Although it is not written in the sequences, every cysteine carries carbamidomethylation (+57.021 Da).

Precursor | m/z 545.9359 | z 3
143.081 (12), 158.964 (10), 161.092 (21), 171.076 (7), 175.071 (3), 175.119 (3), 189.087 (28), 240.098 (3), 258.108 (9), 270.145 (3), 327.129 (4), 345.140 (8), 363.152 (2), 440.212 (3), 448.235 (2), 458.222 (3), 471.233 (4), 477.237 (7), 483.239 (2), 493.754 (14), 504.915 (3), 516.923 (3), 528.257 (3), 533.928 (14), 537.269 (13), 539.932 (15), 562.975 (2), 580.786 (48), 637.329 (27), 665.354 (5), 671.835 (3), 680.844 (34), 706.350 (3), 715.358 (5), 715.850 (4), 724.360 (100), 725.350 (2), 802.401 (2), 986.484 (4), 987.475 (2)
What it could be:
1. STSSLSSPSHSTSSKR [secure]
Chemical formula: C64H110N22O28; Calculated monoisotopic mass: 1634.7860 Da; Precursor mass error: -0.1 ppm; From protein: Eukaryotic translation initiation factor 4 gamma (tif471, Q10475); Location: 757-772; Species: Schizosaccharomyces pombe; Precursor neutral mass: 1634.786 Da; Order not shown by the fragments: P8-H10, S11-K15
Assignments: a2 (161.092), b2-H2O (171.076), internal SS (175.071), y1 (175.119), b2 (189.087), b3-H2O (258.108), b4-H2O (345.140), b4 (363.152), b5-H2O (458.222), y14^3+ (483.239), y9^2+ (493.754), y15^3+ (516.923), y10^2+ (537.269), precursor-H2O^3+ (539.932), y11^2+ (580.786), y12^2+ (637.329), y6 (665.354), y13-H2O^2+ (671.835), y13^2+ (680.844), y14-H2O^2+ (715.358), y14-NH3^2+ (715.850), y14^2+ (724.360)

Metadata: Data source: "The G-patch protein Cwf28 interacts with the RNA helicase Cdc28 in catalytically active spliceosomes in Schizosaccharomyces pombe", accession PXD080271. The sample comes from Schizosaccharomyces pombe. Recorded for this sample: strain: h- cwf28-TAP::KanMX4; genotype: Cwf28 C-terminally TAP-tagged; material: tandem affinity purification eluate from cells; treatment: bait: Cwf28-TAP; medium: YE + 5S, 32 °C; extract: tandem affinity purification, tryptic digest. Digestion: trypsin. Fragmentation by HCD; spectra measured on LTQ Orbitrap Elite.